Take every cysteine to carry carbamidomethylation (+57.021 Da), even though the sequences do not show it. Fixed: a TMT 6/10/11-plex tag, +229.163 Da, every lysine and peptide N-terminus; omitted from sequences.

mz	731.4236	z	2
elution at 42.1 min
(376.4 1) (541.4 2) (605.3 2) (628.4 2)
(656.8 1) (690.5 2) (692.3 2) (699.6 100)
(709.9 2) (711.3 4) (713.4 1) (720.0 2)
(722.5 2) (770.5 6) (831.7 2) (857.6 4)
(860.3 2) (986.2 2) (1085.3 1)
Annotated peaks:
- y1+ +K, 376.4
- y5+, 770.5
- y6+ +S, 857.6
- b3+ +M[+15.9949]VE, 605.3
- b4+ +S, 692.3
- p-H2O++, 722.5
Leading candidate: M[+15.9949]VESPPSLK (0.90)
PTMs: oxidation on M1 | Elemental formula: C59[13C]8H114N12[15N]2O19S | Monoisotopic mass: 1460.8314 Da | Precursor mass error: +0.8 ppm | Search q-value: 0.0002 | Precursor neutral mass: 1460.833 Da | Stretches of unproven order: M1-E3, P5-L8

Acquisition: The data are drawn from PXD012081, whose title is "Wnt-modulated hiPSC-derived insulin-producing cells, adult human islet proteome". The sample was obtained from Homo sapiens. Experimental condition: run type: fraction series; material: hiPSC-derived pancreatic endocrine cells and adult pancreatic islets (mixed in TMT pool); extract: basic pH reversed-phase peptide fraction. Proteins were digested with trypsin. Acquisition details: instrument Orbitrap Fusion, fragmentation CID. MS2 resolution: low (0.5 m/z tolerance).